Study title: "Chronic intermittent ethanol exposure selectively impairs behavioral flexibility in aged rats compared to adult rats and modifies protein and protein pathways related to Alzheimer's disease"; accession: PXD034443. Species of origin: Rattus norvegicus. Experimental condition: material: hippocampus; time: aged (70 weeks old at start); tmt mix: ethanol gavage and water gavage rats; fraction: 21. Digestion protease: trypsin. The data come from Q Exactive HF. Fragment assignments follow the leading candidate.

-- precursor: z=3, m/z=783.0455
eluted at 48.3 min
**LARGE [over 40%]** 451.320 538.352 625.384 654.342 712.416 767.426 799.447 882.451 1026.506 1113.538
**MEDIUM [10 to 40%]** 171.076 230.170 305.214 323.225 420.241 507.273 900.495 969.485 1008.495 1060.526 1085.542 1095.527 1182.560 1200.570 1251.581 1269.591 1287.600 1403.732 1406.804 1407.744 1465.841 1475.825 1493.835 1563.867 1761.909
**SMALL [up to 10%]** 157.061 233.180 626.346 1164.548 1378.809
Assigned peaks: cleaved tag (305.214) | b1 (420.241) | y1 (451.320) | b2 (507.273) | y2 (538.352) | y3 (625.384) | a3 (626.346) | b3 (654.342) | y4 (712.416) | b4 (767.426) | y5 (799.447) | b5 (882.451) | y6 (900.495) | b6 (969.485) | b7-H2O (1008.495) | b7 (1026.506) | y7 (1060.526) | a8 (1085.542) | b8-H2O (1095.527) | b8 (1113.538) | b9-H2O (1182.560) | b9 (1200.570) | b10-H2O (1269.591) | b10 (1287.600)
First choice: (+304.21)-DSFIDSGSSSC(+57.02)TSSSSK(+304.21)
Conf.: 99%
Precursor mass error: +0.2 ppm; Share of listed intensity explained: 80%; Bond coverage: 16 of 16; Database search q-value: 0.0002; Observed mass: 2346.115 Da; Residues whose order the peaks leave open: none